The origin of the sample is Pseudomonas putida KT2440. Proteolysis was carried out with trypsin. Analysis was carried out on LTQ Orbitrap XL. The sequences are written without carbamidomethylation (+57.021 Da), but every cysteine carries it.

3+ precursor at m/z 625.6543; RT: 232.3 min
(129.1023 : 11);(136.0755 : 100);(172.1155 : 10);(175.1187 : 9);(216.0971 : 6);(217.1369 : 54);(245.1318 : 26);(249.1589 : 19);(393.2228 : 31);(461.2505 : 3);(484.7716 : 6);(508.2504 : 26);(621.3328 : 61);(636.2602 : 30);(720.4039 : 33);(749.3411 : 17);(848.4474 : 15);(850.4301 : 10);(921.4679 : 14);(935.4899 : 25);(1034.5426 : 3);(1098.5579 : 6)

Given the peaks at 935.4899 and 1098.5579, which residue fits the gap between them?
The distance between the peaks is 163.0680, which fits the residue mass of tyrosine (Y), 163.0633.

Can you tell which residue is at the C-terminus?
The residue is arginine (R).

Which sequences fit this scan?
1. MIVAGFSAYSQVLDFAR [0.99]

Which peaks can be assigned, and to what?
136.08  Imm-Y
175.12  y1
216.10  int. SQ
217.14  a2
245.13  b2
393.22  y3
508.25  y4
621.33  y5
720.40  y6
935.49  y8
1098.56  y9